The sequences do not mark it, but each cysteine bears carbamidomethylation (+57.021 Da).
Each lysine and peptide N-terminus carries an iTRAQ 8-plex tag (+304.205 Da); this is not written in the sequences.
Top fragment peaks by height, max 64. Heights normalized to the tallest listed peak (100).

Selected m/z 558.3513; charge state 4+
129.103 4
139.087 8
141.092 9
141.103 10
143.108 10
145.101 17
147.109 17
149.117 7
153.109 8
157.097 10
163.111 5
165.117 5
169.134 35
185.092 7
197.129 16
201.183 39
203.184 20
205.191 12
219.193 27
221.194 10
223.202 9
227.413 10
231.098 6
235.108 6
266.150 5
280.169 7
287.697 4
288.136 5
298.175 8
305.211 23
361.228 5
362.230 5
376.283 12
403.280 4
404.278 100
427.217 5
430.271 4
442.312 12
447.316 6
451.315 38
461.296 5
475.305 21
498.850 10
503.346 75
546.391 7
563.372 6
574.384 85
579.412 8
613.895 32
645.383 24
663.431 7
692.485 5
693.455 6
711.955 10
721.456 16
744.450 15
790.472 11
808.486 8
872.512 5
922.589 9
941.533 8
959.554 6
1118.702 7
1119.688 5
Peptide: VVAFSPVTELKK
Confidence: 0.99
Elemental formula: C83[13C]21H176N23[15N]3O26
Intensity explained: 59%
Backbone bonds with an ion: 11 of 11
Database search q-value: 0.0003
Order taken from the database: none
Explained peaks: 157.10 = internal-SP-CO | 169.13 = internal-PV-CO | 185.09 = internal-SP | 197.13 = internal-PV | 231.10 = internal-TE | 235.11 = internal-FS | 298.18 = internal-PVT | 305.21 = whole tag | 376.28 = a(1) | 404.28 = b(1) | 427.22 = internal-PVTE | 442.31 = y(2)^2 | 451.32 = y(1) | 498.85 = y(3)^2 | 503.35 = b(2) | 546.39 = a(3) | 563.37 = y(4)^2 | 574.38 = b(3) | 613.90 = y(5)^2 | 663.43 = y(6)^2 | 693.46 = a(4) | 711.96 = y(7)^2 | 721.46 = b(4) | 790.47 = b(5)-H2O | 808.49 = b(5)

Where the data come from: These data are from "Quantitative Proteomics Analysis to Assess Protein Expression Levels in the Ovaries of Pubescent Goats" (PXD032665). The material is from Capra hircus. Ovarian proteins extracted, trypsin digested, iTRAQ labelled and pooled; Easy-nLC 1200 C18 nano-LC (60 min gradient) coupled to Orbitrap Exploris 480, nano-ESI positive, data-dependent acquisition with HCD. Sample details: strain: Anhui white goat; material: ovary; itraq mix: prepubertal and pubertal ovaries. Protein cleavage by trypsin.